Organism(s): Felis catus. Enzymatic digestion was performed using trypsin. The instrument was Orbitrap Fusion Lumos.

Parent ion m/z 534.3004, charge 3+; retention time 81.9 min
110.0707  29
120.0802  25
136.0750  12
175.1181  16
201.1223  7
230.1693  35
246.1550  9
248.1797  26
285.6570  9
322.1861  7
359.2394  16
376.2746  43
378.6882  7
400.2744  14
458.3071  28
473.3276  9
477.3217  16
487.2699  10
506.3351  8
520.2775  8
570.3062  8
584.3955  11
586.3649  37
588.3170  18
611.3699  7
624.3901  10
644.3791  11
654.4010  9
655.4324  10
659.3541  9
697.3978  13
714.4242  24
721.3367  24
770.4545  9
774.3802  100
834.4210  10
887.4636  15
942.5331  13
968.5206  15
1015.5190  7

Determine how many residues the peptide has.
12 residues.

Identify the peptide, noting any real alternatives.
[TMT6plex]-EQTADLQQVLAR [99%]

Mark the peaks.
175.12: y1 +R, 246.16: y2 +A, 359.24: y3 +L, 458.31: y4 +V, 586.36: y5 +Q, 714.42: y6 +Q, 942.53: y8 +DL, 487.27: b2 +[TMT6plex]-EQ, 588.32: b3 +T, 659.35: b4 +A, 774.38: b5 +D, 887.46: b6 +L, 1015.52: b7 +Q, 697.40: y6-NH3, 570.31: b3-H2O, 230.17: tag ion

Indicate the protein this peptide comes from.
Serine/threonine-protein phosphatase CPPED1 (CPPED1, A0ABI7WIN5), residues 103 to 114.